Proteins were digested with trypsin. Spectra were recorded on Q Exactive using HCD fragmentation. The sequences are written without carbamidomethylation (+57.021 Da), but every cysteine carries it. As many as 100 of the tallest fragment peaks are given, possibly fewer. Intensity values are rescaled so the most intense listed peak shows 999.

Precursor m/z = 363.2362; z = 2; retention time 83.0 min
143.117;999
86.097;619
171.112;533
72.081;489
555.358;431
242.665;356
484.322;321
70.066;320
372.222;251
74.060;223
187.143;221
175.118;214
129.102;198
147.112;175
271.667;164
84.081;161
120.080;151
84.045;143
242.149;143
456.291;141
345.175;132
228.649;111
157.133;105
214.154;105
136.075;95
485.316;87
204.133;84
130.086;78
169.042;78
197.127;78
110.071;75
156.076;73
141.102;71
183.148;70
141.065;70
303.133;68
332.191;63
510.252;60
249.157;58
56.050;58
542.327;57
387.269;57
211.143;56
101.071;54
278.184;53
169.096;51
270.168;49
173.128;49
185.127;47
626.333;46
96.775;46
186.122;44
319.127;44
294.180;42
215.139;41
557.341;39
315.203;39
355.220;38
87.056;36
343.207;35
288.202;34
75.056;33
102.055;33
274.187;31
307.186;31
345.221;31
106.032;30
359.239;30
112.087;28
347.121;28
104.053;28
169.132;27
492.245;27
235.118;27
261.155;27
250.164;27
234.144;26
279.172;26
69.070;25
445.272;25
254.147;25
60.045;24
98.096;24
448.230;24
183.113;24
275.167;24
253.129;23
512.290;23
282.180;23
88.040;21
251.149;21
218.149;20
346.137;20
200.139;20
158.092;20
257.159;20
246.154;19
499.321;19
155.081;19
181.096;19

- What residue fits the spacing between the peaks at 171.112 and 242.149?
  Spacing 71.037 -> alanine (A), residue mass 71.037.

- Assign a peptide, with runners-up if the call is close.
  AVAPLVR (prob. 95%)

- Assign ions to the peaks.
  y1	175.118
y2	274.187
y3	387.269
y4	484.322
y4(2+)	242.665
y5	555.358
y5(2+)	278.184
b2	171.112
b3	242.149
y1-17	158.092
y2-17	257.159
a2	143.117
a3	214.154
internal-AP-28	141.102
internal-AP	169.096
internal-PL-28	183.148
internal-PL	211.143
internal-APL	282.180
P immonium	70.066
V immonium	72.081
L/I immonium	86.097
R-17 immonium	112.087